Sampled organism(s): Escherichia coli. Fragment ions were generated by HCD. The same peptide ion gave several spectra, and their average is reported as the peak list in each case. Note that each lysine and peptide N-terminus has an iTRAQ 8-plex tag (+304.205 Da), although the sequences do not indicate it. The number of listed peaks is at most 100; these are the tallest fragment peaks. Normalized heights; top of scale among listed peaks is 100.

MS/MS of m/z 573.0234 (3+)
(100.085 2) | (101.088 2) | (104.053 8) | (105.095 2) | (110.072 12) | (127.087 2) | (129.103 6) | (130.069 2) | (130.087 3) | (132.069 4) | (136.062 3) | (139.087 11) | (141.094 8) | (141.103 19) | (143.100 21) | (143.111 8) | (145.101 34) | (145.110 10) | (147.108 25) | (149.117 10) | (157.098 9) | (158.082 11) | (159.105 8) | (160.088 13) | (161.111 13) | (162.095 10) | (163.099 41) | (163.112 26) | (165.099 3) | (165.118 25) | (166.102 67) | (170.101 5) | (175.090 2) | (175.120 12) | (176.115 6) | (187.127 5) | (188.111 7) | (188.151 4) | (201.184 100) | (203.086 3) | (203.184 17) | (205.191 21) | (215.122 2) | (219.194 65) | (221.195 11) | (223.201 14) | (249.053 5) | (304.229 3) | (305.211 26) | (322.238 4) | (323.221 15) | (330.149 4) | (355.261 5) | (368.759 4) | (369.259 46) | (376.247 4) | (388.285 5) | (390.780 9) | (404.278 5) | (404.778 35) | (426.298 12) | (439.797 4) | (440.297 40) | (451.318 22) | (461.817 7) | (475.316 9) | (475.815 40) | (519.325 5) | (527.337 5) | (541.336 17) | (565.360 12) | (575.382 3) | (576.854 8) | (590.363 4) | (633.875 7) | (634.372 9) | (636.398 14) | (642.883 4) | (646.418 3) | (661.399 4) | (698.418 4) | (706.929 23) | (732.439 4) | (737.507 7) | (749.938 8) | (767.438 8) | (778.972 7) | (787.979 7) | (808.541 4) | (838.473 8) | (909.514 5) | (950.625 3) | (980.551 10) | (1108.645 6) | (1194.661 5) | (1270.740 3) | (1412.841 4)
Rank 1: KAAAMANK (99%)
Chemical formula: C54[13C]21H133N20[15N]3O19S | Calculated monoisotopic mass: 1716.0484 Da | Bonds covered: 7 of 7 | Residues the ladder does not order: none
Peak assignments:
104.053	imm(M)
305.211	whole tag
369.259	b1++
404.778	b2++
440.297	b3++
451.318	y1
475.815	b4++
541.336	b5++
565.360	y2
576.854	b6++
633.875	b7++
634.372	b7++ iso1
636.398	y3
737.507	b1
767.438	y4
838.473	y5
909.514	y6
950.625	b4
980.551	y7